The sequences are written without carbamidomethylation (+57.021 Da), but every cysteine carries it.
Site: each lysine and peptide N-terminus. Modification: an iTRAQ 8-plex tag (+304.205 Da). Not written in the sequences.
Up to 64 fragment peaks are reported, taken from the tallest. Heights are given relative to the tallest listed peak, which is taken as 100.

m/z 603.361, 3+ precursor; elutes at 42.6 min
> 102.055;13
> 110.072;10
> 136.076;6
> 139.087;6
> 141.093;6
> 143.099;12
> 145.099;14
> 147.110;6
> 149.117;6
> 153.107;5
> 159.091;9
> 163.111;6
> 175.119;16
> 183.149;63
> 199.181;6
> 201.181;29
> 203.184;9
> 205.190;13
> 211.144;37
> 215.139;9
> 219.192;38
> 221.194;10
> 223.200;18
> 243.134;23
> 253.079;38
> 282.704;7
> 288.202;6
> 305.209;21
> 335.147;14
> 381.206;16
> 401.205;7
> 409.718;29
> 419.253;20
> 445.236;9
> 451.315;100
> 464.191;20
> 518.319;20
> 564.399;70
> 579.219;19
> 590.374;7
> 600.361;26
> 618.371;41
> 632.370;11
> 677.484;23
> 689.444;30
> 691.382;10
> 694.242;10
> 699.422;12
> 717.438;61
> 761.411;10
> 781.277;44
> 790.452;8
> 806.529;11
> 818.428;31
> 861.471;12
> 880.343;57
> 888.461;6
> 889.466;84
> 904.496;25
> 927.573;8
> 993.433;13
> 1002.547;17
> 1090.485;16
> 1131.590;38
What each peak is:
- 451.315: y1
- 889.466: b6
- 564.399: y2
- 1131.590: b8
- 818.428: b5
- 677.484: y3
- 305.209: whole tag
- 518.319: b2
- 419.253: b1
- 1002.547: b7
- 102.055: E immonium
- 861.471: a6
- 632.370: b3
- 806.529: y4
- 761.411: b4
- 282.704: y2 2+
Candidate sequences:
#1 NVNEGALEILK (secure, 99%)
PTMs: only the fixed ones; Chemical formula: C66[13C]14H138N20[15N]2O24; Share of listed intensity explained: 35%; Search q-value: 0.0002; Measured neutral mass: 1807.061 Da; Order taken from the database: none

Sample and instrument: organism=Penaeus vannamei. The sample: material: hepatopancreas; treatment: white spot syndrome virus infection; time: 12 h post infection. The protease here was trypsin. Note that the instrument was Q Exactive HF.